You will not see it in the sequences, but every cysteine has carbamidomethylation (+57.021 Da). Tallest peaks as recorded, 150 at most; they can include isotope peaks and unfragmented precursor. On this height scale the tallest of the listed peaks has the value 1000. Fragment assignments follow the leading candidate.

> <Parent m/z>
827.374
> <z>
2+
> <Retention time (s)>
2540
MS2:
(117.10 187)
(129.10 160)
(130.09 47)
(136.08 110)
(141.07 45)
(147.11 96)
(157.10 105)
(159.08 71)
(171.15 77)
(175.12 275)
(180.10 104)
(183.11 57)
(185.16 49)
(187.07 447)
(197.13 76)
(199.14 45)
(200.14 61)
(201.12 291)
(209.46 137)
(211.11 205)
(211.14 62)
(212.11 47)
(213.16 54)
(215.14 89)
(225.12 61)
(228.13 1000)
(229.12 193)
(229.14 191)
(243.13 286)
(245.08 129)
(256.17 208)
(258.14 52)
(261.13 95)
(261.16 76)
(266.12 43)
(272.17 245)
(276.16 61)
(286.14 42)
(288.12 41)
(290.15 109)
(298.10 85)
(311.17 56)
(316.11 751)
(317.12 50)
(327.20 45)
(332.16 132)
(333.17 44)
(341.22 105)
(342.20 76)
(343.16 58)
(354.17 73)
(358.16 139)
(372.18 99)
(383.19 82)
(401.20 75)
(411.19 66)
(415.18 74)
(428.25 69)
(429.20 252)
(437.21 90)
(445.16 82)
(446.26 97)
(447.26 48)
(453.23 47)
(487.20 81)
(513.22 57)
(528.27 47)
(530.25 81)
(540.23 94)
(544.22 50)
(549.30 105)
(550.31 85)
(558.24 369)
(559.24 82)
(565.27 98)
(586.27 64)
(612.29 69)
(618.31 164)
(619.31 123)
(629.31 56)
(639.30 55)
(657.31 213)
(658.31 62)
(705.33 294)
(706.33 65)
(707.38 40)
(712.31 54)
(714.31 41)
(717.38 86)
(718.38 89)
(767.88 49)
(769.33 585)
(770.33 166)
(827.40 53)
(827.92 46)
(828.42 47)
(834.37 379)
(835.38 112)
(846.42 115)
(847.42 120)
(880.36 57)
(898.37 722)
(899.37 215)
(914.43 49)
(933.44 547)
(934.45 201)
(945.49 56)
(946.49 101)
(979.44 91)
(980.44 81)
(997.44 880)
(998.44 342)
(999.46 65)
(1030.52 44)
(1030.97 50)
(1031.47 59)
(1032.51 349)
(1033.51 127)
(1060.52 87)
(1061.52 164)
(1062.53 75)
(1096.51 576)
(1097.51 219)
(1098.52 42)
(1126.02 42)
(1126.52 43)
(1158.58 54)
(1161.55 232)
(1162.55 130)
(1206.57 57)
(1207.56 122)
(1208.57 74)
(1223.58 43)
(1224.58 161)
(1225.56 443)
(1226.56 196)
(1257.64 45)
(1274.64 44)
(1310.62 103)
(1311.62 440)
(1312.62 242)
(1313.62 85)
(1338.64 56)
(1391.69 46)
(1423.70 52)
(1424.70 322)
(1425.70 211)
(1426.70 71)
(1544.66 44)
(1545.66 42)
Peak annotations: 159.08 a2, 175.12 y1, 187.07 b2, 286.14 internal VEG, 288.12 a3, 290.15 y2, 298.10 b3-H2O, 316.11 b3, 317.12 b3+i, 342.20 internal LEV, 354.17 internal ELE-H2O, 358.16 internal DEL, 372.18 internal ELE, 401.20 a4, 411.19 b4-H2O, 429.20 b4, 437.21 y3, 487.20 internal DELE, 530.25 a5, 540.23 b5-H2O, 558.24 b5, 559.24 b5+i, 565.27 y4, 629.31 a6, 639.30 b6-H2O, 657.31 b6, 658.31 b6+i, 705.33 y6-CH4SO, 706.33 y6-CH4SO+i, 712.31 y5, 769.33 y6, 770.33 y6+i, 834.37 y7-CH4SO, 835.38 y7-CH4SO+i, 880.36 y7-H2O, 898.37 y7, 899.37 y7+i, 933.44 y8-CH4SO, 934.45 y8-CH4SO+i, 979.44 y8-H2O, 980.44 y8-H2O+i, 997.44 y8, 998.44 y8+i, 1032.51 y9-CH4SO, 1033.51 y9-CH4SO+i, 1096.51 y9, 1097.51 y9+i, 1098.52 y9+2i, 1161.55 y10-CH4SO, 1162.55 y10-CH4SO+i, 1225.56 y10, 1226.56 y10+i, 1274.64 y11-CH4SO, 1338.64 y11
Top hit: ADELEVVEGM(+15.99)QFDR, high, 99%
Modified residues: oxidation on M10
Calculated monoisotopic mass: 1652.7352 Da
Share of listed intensity explained: 52%
Taxon: Cupriavidus necator
Precursor neutral mass: 1652.733 Da
Cleavage: one end was not made by the enzyme
Order taken from the database: A1-D2

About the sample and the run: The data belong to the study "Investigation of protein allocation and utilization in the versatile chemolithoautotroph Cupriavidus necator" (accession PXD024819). organism=Cupriavidus necator H16. The study asks how the chemolithoautotroph Cupriavidus necator H16 allocates its proteome across growth conditions. Cells were grown in chemostats limited by fructose, formate, succinate or ammonium, with the dilution (growth) rate raised stepwise from 0.05 to 0.25 per hour. Steady-state proteomes were quantified label-free and used to constrain a resource balance analysis model. Sample conditions: strain: H16 (DSM 428); genome: GCA_000009285.2; material: whole cells; setting: chemostat steady state; medium: minimal medium, ammonium limitation (fructose carbon source); dilution rate: 0.25 per hour. Digestion was done with trypsin. How were the spectra acquired? On Q Exactive HF, using HCD.